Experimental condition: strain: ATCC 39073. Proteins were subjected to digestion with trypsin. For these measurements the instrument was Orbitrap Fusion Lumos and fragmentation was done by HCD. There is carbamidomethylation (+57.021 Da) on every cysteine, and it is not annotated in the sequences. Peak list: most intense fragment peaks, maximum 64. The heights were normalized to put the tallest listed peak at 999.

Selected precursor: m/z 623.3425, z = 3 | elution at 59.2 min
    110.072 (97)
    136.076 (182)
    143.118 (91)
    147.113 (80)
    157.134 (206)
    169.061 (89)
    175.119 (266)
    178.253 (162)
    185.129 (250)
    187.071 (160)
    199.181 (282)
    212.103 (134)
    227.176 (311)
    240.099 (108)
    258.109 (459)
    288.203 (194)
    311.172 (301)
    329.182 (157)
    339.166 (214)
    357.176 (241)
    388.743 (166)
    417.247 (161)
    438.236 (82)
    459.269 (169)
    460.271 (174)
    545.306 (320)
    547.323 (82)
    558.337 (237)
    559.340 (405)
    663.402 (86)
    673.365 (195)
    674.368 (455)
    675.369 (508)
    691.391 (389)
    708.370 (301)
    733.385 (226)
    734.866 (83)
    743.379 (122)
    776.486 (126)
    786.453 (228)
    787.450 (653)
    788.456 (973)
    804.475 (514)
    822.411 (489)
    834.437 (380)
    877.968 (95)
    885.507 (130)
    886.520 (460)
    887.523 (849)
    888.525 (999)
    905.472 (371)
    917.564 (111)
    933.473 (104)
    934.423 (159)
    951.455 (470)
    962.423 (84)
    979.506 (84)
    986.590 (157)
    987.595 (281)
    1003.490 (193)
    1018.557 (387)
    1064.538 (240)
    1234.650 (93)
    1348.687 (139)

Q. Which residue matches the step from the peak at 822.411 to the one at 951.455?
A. The residue mass of glutamate (E) is 129.043, which matches the gap of 129.044.

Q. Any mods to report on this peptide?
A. None.

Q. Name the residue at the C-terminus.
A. The residue is arginine (R).

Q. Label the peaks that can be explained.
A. 110.07 (imm. H), 136.08 (imm. Y), 157.13 (a2), 175.12 (y1), 185.13 (b2), 288.20 (y2), 339.17 (int(IEN-H2O)), 357.18 (int(IEN)), 417.25 (y3), 545.31 (y4), 674.37 (b7-NH3), 691.39 (b7), 708.37 (y5), 734.87 (y12-NH3++), 743.38 (y12++), 787.45 (b8-NH3), 804.48 (b8), 822.41 (y6), 877.97 (y15++), 917.56 (b9), 934.42 (y7-NH3), 951.46 (y7), 1064.54 (y8), 1234.65 (y10), 1348.69 (y11)

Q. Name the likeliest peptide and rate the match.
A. IAVVHNGIIENYQELR (prob. 0.99)

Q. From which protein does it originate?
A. Glutamine--fructose-6-phosphate aminotransferase [isomerizing] (glmS, Q2RGA7), residues 95 to 110 (shared; other genes: 1).